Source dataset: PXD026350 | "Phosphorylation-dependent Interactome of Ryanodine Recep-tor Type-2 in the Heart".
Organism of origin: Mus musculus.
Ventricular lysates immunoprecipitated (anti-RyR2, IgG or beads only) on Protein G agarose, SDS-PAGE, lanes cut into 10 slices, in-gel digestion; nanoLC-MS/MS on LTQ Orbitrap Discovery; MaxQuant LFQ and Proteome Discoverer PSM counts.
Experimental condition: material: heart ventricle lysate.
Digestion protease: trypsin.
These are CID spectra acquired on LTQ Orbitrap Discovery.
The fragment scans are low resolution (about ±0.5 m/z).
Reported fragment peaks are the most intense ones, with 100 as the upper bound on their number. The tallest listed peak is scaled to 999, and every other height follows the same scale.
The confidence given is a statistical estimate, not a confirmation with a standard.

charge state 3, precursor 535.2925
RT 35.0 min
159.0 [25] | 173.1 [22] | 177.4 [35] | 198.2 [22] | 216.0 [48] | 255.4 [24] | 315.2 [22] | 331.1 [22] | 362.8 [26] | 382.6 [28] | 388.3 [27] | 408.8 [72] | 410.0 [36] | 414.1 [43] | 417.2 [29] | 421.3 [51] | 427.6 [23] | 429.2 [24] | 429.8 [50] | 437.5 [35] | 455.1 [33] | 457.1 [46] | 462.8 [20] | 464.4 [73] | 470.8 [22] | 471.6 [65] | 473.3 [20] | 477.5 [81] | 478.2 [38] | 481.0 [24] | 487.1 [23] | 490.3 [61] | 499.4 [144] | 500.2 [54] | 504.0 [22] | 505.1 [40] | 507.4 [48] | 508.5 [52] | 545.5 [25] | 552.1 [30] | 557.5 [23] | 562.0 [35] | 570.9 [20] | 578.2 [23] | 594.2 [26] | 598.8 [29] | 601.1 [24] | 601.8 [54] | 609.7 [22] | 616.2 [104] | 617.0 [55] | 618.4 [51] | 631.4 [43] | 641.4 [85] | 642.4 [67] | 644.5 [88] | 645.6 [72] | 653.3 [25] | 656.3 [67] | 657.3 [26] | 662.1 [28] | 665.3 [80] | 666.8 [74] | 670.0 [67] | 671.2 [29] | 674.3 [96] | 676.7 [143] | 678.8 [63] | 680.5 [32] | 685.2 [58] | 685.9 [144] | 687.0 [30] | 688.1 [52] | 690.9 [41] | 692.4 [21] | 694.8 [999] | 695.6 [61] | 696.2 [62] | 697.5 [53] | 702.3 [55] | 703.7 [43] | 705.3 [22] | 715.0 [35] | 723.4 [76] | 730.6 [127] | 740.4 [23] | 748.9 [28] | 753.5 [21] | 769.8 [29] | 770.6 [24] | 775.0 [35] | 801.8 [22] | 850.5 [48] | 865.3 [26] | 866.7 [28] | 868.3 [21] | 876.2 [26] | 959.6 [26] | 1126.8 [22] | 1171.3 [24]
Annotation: y6 at 674.3; y13^2 at 694.8; y14^2 +A at 730.6; b12^2 at 644.5; y13-H2O^2 at 685.9
Possible identities: {"[Carbamidomethyl]-SAGVKVETTEDLVAK": "65%", "SAGVK[Carbamidomethyl]VETTEDLVAK": "5%"}
Too few site-determining ions to place the modification firmly.
Measured neutral mass: 1602.856 Da